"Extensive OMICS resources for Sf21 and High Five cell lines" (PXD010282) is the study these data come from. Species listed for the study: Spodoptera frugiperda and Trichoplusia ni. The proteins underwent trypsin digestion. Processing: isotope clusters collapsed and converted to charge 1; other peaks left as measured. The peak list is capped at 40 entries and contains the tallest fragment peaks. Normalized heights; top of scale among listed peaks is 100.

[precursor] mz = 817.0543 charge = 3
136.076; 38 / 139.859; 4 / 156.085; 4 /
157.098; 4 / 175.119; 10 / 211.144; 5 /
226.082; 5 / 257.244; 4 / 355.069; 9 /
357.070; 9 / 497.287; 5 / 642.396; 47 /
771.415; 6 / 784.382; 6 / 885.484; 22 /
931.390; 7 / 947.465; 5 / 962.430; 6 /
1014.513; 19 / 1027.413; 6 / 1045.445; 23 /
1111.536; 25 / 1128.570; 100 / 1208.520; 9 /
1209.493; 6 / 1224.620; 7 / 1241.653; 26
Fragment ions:
136.076 → imm. Y
175.119 → y1
211.144 → b2
642.396 → y5
885.484 → y7
931.390 → b10
1014.513 → y8
1045.445 → b11
1111.536 → y9-NH3
1128.570 → y9
1208.520 → b12
1224.620 → y10-NH3
1241.653 → y10
First choice: IPSSAASDDSNYINENEPEIKR
Probability correct: 90%
Not ruled out: none
Modified residues: none | Formula: C102H161N29O41 | Cleavages seen: 9 of 21 | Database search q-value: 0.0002 | Residues whose order the peaks leave open: I1-P2, S3-S10, N16-E17, P18-K21